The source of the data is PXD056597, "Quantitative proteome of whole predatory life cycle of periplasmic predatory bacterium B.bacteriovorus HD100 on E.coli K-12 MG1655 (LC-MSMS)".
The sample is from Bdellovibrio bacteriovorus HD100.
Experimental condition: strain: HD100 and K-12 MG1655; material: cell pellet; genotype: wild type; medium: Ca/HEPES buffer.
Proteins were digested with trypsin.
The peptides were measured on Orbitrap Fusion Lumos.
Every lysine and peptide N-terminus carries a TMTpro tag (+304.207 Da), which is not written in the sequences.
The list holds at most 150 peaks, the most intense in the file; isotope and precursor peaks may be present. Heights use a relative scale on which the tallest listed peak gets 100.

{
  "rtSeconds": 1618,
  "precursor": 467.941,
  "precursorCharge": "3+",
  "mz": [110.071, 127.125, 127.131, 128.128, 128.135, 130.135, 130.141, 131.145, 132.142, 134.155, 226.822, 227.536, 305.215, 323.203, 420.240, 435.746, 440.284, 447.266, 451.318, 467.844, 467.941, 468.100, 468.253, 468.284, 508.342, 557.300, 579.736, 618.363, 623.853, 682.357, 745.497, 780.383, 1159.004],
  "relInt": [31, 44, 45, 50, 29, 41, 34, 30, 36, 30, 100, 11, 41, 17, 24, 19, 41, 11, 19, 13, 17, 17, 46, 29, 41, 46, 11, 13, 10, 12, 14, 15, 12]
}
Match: DHISHGK (almost certain)
Explained intensity: 60% | Species: Bdellovibrio bacteriovorus | Measured neutral mass: 1400.801 Da | Stretches of unproven order: I3-S4
Interpreted peaks: 110.071 (imm(H)), 127.125 (tag reporter), 127.131 (tag reporter), 128.128 (tag reporter), 128.135 (tag reporter), 130.135 (tag reporter), 130.141 (tag reporter), 131.145 (tag reporter), 132.142 (tag reporter), 134.155 (tag reporter), 305.215 (cleaved tag), 323.203 (y3^2+), 420.240 (b1), 451.318 (y1), 467.941 (p^3+), 508.342 (y2), 557.300 (b2)